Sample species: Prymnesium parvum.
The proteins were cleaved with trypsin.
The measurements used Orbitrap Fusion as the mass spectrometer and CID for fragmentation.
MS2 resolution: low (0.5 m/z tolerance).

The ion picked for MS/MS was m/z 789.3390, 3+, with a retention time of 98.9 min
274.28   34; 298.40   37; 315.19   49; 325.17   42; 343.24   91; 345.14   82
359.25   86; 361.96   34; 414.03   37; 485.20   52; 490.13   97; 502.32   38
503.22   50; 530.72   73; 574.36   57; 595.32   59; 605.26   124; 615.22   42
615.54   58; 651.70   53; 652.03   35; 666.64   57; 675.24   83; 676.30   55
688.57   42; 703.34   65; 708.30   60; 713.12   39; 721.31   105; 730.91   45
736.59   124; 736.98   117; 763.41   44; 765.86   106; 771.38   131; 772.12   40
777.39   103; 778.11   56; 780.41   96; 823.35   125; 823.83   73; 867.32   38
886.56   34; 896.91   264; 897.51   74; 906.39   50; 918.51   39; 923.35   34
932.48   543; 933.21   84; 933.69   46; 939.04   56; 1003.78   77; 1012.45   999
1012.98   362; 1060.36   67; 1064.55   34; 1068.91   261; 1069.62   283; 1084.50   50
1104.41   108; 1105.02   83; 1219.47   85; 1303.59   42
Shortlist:
* SAALC(+57.02)AFDDILEHC(+57.02)SADGGSNR (confidence 0.99)
Calculated mass: 2365.0063 Da; Matched intensity: 60%; Source protein: Importin N-terminal domain-containing protein (AB1Y20_006547, A0AB34J0Z6); Precursor neutral mass: 2364.995 Da
Fragment assignments:
- b4-H2O, 325.17
- b4, 343.24
- y3-NH3, 359.25
- b5-H2O, 485.20
- y5, 490.13
- b5, 503.22
- y10++, 530.72
- b6, 574.36
- y11++, 595.32
- y6, 605.26
- y12++, 651.70
- y18+++, 675.24
- b7-H2O, 703.34
- y13++, 708.30
- b7, 721.31
- y20+++, 736.59
- y8, 763.41
- y14++, 765.86
- y15++, 823.35
- y16++, 896.91
- y9-NH3, 906.39
- y17++, 932.48
- b17++, 939.04
- y18++, 1012.45
- y10, 1060.36
- b10, 1064.55
- y19++, 1068.91
- y20++, 1104.41